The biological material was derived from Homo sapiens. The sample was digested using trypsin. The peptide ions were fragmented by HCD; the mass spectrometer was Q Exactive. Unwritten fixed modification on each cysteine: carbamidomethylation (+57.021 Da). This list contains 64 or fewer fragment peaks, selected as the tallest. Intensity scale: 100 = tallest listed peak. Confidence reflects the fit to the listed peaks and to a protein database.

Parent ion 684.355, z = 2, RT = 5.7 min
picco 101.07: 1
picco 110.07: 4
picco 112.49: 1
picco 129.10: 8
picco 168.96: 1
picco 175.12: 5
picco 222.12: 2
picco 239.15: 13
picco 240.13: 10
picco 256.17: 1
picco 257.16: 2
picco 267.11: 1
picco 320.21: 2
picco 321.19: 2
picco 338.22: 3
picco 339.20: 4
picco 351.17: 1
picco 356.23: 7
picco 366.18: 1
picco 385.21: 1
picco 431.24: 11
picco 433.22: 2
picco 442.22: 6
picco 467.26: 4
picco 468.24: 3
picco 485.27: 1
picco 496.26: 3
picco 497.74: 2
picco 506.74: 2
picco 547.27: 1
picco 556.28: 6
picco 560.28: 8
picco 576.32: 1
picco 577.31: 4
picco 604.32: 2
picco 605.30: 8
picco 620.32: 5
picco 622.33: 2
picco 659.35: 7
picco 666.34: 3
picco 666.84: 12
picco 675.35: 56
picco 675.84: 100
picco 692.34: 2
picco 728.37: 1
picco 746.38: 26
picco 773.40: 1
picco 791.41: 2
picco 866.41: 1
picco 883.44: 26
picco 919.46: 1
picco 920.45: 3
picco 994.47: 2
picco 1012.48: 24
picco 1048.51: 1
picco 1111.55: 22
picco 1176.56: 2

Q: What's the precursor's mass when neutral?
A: In daltons, 1366.695, from (m/z − 1.00728) × 2.

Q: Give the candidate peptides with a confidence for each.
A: QKVEHSVEGAQR
Match confidence: confident, 99%

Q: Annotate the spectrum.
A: {"101.07": "a1", "110.07": "H immonium", "175.12": "y1", "239.15": "b2-H2O", "240.13": "b2-NH3", "257.16": "b2", "267.11": "int(EH)", "338.22": "b3-H2O", "339.20": "b3-NH3", "356.23": "b3", "366.18": "int(VEH)", "431.24": "y4", "433.22": "y8-H2O^2", "442.22": "y8^2", "467.26": "b4-H2O", "468.24": "b4-NH3", "485.27": "b4", "497.74": "y9-H2O^2", "506.74": "y9^2", "547.27": "y10-H2O^2", "556.28": "y10^2", "560.28": "y5", "604.32": "b5-H2O", "605.30": "b5-NH3", "620.32": "y11^2", "622.33": "b5", "659.35": "y6", "675.35": "precursor-H2O^2", "675.84": "precursor-NH3^2", "692.34": "b6-NH3", "728.37": "y7-H2O", "746.38": "y7", "791.41": "b7-NH3", "866.41": "y8-NH3", "883.44": "y8", "919.46": "b8-H2O", "920.45": "b8-NH3", "994.47": "y9-H2O", "1012.48": "y9", "1048.51": "b10-NH3", "1111.55": "y10", "1176.56": "b11-NH3"}

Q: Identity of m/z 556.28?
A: The ion at m/z 556.28 is y10^2, corresponding to the last 10 residues (VEHSVEGAQR), charge 2+.